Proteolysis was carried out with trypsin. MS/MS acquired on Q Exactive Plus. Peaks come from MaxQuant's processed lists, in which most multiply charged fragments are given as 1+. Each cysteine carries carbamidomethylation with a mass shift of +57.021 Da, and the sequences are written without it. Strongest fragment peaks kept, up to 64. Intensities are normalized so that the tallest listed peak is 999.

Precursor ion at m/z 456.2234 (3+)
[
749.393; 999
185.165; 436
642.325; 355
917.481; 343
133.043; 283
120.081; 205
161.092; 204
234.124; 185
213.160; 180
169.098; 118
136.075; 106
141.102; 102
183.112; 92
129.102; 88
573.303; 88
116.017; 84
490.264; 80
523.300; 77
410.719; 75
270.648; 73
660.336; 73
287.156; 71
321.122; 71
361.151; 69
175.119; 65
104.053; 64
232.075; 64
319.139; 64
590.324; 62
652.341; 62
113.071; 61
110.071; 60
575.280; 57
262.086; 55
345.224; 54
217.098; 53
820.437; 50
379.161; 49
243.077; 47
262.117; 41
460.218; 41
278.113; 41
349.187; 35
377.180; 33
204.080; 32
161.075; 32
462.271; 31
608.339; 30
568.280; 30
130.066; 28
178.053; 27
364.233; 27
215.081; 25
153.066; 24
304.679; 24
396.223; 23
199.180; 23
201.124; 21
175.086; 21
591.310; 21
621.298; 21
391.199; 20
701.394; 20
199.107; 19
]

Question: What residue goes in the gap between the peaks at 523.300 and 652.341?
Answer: For a gap of 129.041, the match is glutamate (E), with residue mass 129.043.

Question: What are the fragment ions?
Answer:
m/z 523.300: y4
m/z 652.341: y5 +E
m/z 749.393: y6 +P
m/z 820.437: y7 +A
m/z 410.719: y7++
m/z 917.481: y8 +P
m/z 262.117: b2 +NF
m/z 319.139: b3 +G
m/z 129.102: y1-H2O
m/z 234.124: a2
m/z 104.053: imm(M)
m/z 120.081: imm(F)
m/z 136.075: imm(Y)

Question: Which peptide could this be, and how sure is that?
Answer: NFGMPAPEGYRK
Confidence in the match: almost certain, 99%
Could also be: none found

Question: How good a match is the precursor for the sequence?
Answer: We calculate m/z 456.2239, so the error is -1.2 ppm.

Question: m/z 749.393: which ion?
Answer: m/z: 749.393 | Ion: y6 | Description: the last 6 residues (PEGYRK), charge 1+

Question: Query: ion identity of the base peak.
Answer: What appears at m/z 749.393 is y6, namely the last 6 residues (PEGYRK), charge 1+.